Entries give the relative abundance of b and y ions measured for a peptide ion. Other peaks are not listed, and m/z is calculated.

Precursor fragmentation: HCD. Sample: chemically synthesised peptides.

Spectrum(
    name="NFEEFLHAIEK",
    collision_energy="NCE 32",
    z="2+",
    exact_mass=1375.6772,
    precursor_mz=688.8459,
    data=[(147.11,554,"y1"),(262.12,999,"b2"),(276.16,376,"y2"),(299.17,106,"y5++"),(389.24,229,"y3"),(391.16,688,"b3"),(429.25,62,"y7++"),(459.21,75,"b7++"),(460.28,561,"y4"),(493.77,56,"y8++"),(520.20,241,"b4"),(597.34,769,"y5"),(631.82,247,"y10++"),(667.27,59,"b5"),(710.42,481,"y6"),(857.49,519,"y7"),(917.42,109,"b7"),(986.53,639,"y8"),(1101.54,91,"b9"),(1115.57,796,"y9"),(1230.58,89,"b10"),(1262.64,53,"y10")]
)

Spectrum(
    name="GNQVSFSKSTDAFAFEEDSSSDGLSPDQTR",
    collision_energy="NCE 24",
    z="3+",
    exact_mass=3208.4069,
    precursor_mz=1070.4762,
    data=[(175.12,74,"y1"),(276.17,84,"y2"),(300.13,122,"b3"),(399.20,98,"b4"),(404.23,89,"y3"),(486.23,23,"b5"),(519.25,45,"y4"),(611.79,28,"b12++"),(616.30,999,"y5"),(633.30,32,"b6"),(685.32,61,"b13++"),(703.34,981,"y6"),(720.33,46,"b7"),(720.84,126,"b14++"),(747.32,31,"y14++"),(794.38,59,"b15++"),(816.42,82,"y7"),(858.90,54,"b16++"),(873.44,267,"y8"),(885.38,55,"y16++"),(923.42,51,"b17++"),(935.46,87,"b9"),(980.93,46,"b18++"),(988.47,242,"y9"),(1024.45,36,"b19++"),(1075.50,224,"y10"),(1151.53,59,"b11"),(1162.53,206,"y11"),(1168.99,56,"b22++"),(1222.57,69,"b12"),(1245.55,70,"y23++"),(1249.57,105,"y12"),(1254.05,59,"b24++"),(1289.06,63,"y24++"),(1297.56,62,"b25++"),(1364.59,117,"y13"),(1369.64,109,"b13"),(1440.68,125,"b14"),(1493.64,117,"y14"),(1587.74,48,"b15"),(1622.68,53,"y15")]
)

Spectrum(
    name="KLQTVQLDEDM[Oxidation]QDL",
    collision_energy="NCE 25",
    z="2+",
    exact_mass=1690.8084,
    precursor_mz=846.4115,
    data=[(132.10,89,"y1"),(242.19,176,"b2"),(247.13,188,"y2"),(370.24,390,"b3"),(375.19,359,"y3"),(471.29,166,"b4"),(522.22,184,"y4"),(570.36,999,"b5"),(585.80,65,"b10++"),(698.42,385,"b6"),(766.29,117,"y6"),(811.50,521,"b7"),(881.32,130,"y7"),(926.53,241,"b8"),(994.40,102,"y8"),(1055.57,116,"b9"),(1122.46,82,"y9"),(1170.60,101,"b10")]
)

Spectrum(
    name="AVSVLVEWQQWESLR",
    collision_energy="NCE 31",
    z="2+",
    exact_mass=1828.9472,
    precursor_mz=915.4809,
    data=[(171.11,163,"b2"),(175.12,129,"y1"),(258.14,210,"b3"),(288.20,57,"y2"),(357.21,221,"b4"),(375.24,226,"y3"),(470.30,196,"b5"),(504.28,157,"y4"),(566.78,7,"y8++"),(569.37,42,"b6"),(690.36,235,"y5"),(698.41,45,"b7"),(737.38,7,"y11++"),(818.42,283,"y6"),(884.49,22,"b8"),(946.47,378,"y7"),(1012.55,6,"b9"),(1132.55,741,"y8"),(1140.60,7,"b10"),(1261.60,999,"y9"),(1360.66,757,"y10"),(1455.73,17,"b12"),(1473.75,364,"y11"),(1572.82,23,"y12"),(1659.85,49,"y13")]
)

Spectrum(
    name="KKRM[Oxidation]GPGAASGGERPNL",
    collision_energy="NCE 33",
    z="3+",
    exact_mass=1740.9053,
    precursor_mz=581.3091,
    data=[(129.10,285,"b2++"),(132.10,52,"y1"),(246.14,14,"y2"),(257.20,19,"b2"),(309.18,12,"b5++"),(343.20,126,"y3"),(357.71,42,"b6++"),(371.70,16,"y7++"),(386.22,89,"b7++"),(413.30,31,"b3"),(415.21,116,"y8++"),(421.74,397,"b8++"),(450.73,27,"y9++"),(457.26,691,"b9++"),(499.30,93,"y4"),(500.77,331,"b10++"),(529.28,101,"b11++"),(557.79,39,"b12++"),(563.29,74,"y12++"),(591.80,19,"y13++"),(617.36,34,"b5"),(622.31,39,"b13++"),(628.34,62,"y5"),(685.36,275,"y6"),(700.36,70,"b14++"),(742.38,764,"y7"),(805.91,25,"b16++"),(807.41,283,"y16++"),(829.42,999,"y8"),(842.47,49,"b8"),(900.45,376,"y9"),(913.50,45,"b9"),(971.49,76,"y10"),(1028.51,78,"y11")]
)

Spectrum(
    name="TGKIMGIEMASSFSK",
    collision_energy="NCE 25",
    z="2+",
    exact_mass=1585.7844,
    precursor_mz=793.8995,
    data=[(147.11,47,"y1"),(234.14,95,"y2"),(287.17,475,"b3"),(381.21,62,"y3"),(400.26,699,"b4"),(468.25,63,"y4"),(531.30,457,"b5"),(555.28,115,"y5"),(588.32,100,"b6"),(626.31,102,"y6"),(701.40,225,"b7"),(714.86,311,"y13++"),(743.38,95,"y14++"),(757.35,168,"y7"),(830.44,70,"b8"),(886.40,395,"y8"),(961.48,41,"b9"),(999.48,146,"y9"),(1032.52,65,"b10"),(1056.50,909,"y10"),(1119.55,31,"b11"),(1187.54,999,"y11"),(1206.59,20,"b12"),(1300.63,443,"y12"),(1440.69,24,"b14")]
)

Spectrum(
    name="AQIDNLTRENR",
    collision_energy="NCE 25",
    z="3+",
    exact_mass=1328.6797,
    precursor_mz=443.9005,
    data=[(175.12,7,"y1"),(200.10,157,"b2"),(287.66,1,"y4++"),(289.16,31,"y2"),(313.19,6,"b3"),(338.18,14,"y5++"),(394.72,9,"y6++"),(418.20,4,"y3"),(451.74,113,"y7++"),(509.26,231,"y8++"),(565.80,999,"y9++"),(629.83,47,"y10++")]
)

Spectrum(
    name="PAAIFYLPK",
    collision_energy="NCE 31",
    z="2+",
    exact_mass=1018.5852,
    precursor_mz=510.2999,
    data=[(147.11,422,"y1"),(169.10,719,"b2"),(240.13,507,"b3"),(244.17,999,"y2"),(353.22,90,"b4"),(357.25,138,"y3"),(500.29,227,"b5"),(663.35,194,"b6"),(667.38,311,"y5"),(780.47,198,"y6"),(851.50,580,"y7"),(922.54,499,"y8")]
)

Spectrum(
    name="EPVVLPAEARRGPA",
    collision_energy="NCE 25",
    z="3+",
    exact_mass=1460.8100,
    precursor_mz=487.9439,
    data=[(187.11,5,"y2"),(227.10,5,"b2"),(314.19,21,"y6++"),(414.23,8,"y8++"),(462.75,995,"y9++"),(519.30,999,"y10++"),(568.83,684,"y11++"),(609.85,5,"b11++"),(618.36,471,"y12++"),(666.89,5,"y13++")]
)

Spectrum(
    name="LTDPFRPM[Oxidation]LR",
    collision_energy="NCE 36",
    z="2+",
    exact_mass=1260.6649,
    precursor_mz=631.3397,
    data=[(175.12,393,"y1"),(215.14,142,"b2"),(288.20,52,"y2"),(330.17,53,"b3"),(466.76,999,"y7++"),(532.29,83,"y4"),(730.39,89,"b6")]
)

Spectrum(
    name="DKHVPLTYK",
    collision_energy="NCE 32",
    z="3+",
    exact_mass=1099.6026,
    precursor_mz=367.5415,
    data=[(147.11,817,"y1"),(191.10,236,"b3++"),(244.13,263,"b2"),(289.16,43,"b5++"),(310.18,845,"y2"),(311.18,725,"y5++"),(381.19,792,"b3"),(396.22,18,"b7++"),(411.22,999,"y3"),(429.25,108,"y7++"),(480.26,416,"b4"),(524.31,587,"y4"),(577.31,49,"b5"),(621.36,613,"y5"),(690.39,15,"b6"),(720.43,25,"y6"),(791.44,19,"b7")]
)